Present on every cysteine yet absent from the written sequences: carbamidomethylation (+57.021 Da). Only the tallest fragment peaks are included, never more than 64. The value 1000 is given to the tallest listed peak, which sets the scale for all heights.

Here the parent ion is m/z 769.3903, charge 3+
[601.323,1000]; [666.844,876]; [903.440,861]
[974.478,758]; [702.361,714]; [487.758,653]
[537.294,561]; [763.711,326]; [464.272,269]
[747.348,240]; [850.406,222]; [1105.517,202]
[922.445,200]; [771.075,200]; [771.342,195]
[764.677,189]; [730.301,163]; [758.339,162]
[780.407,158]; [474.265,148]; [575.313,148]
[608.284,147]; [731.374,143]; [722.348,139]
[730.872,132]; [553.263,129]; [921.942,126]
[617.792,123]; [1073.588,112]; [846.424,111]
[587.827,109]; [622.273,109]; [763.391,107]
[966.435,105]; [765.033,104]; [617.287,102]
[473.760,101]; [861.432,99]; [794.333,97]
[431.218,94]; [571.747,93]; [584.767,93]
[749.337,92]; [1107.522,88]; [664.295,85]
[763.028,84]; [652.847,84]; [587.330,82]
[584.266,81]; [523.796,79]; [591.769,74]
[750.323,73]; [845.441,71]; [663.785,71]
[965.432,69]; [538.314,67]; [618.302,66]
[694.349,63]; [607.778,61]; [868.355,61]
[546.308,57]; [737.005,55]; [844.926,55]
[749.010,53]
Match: GRLHPNEGIVQMAGVEDNLEK, near certain
PTMs: none
Share of listed intensity explained: 69%
Bond coverage: 10 of 20
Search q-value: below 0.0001
Neutral mass: 2305.149 Da
Order taken from the database: G1-H4, P5-G8, D17-K21
Marked peaks: 431.218 [b8²⁺] | 464.272 [b4] | 487.758 [b9²⁺] | 537.294 [b10²⁺] | 553.263 [y10²⁺] | 601.323 [b11²⁺] | 608.284 [y11-H2O²⁺] | 617.287 [y11²⁺] | 617.792 [y11²⁺ M+1] | 618.302 [y5] | 666.844 [b12²⁺] | 702.361 [b13²⁺] | 730.872 [b14²⁺] | 731.374 [b14²⁺ M+1] | 747.348 [y6] | 763.391 [p-H2O³⁺] | 763.711 [p-NH3³⁺] | 780.407 [b15²⁺] | 844.926 [b16²⁺] | 846.424 [y7] | 861.432 [b8] | 903.440 [y8] | 921.942 [y17²⁺] | 922.445 [y17²⁺ M+1] | 974.478 [y9] | 1073.588 [b10] | 1105.517 [y10]

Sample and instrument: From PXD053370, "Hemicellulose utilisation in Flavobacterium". organism=Flavobacterium sp. F52. Whole-cell proteomics of Flavobacterium strains grown on xyloglucan versus glucose as sole carbon source to identify the machinery for xyloglucan utilisation. Triplicate cultures were compared by label-free quantification, revealing an induced polysaccharide utilisation locus (XyGUL). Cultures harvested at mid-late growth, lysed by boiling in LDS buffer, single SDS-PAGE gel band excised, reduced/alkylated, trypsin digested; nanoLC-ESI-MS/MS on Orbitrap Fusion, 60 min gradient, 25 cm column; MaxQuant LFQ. Sample conditions: strain: DSM2064 (UW101); material: whole cells; medium: minimal A medium with xyloglucan. The protease here was trypsin. Acquisition was done on Orbitrap Fusion.